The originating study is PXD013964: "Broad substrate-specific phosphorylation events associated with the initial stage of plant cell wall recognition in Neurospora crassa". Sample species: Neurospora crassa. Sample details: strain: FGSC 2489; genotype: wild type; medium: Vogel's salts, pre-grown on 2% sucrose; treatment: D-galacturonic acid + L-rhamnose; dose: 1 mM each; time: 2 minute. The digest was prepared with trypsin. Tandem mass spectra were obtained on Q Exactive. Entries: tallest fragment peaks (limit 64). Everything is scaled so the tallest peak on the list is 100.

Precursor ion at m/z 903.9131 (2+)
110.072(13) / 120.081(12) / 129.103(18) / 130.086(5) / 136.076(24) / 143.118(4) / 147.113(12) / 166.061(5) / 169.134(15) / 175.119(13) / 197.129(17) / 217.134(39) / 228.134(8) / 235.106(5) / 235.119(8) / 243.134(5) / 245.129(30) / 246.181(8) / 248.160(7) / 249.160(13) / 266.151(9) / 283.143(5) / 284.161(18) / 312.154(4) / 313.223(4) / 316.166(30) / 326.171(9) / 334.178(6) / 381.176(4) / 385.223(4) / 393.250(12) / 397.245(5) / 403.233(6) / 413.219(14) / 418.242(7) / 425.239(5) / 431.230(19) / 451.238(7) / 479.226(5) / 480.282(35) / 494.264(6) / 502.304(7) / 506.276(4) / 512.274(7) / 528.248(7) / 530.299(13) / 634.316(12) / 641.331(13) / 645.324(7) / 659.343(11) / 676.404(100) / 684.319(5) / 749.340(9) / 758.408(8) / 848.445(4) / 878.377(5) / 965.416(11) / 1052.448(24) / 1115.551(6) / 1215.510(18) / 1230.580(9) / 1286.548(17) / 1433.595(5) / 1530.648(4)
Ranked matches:
1. YIPFAYSSEDSEATAR [very high, 99%]
Elemental formula: C80H115N19O29
Calculated mass: 1805.8108 Da
Cleavages seen: 9 of 15
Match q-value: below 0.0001
Source protein: ethanolamine kinase (NCU02726, Q7SGC3)
Residues: 36-51
Species: Neurospora crassa
Observed mass: 1805.812 Da
Peak assignments: 316.166 is PFA internal; 136.076 is immonium Y; 1052.448 is y10; 1215.510 is y11; 1286.548 is y12; 175.119 is y1; 249.160 is a2; 120.081 is immonium F; 634.316 is y6; 965.416 is y9; 749.340 is y7; 418.242 is y4; 878.377 is y8; 479.226 is PFAY internal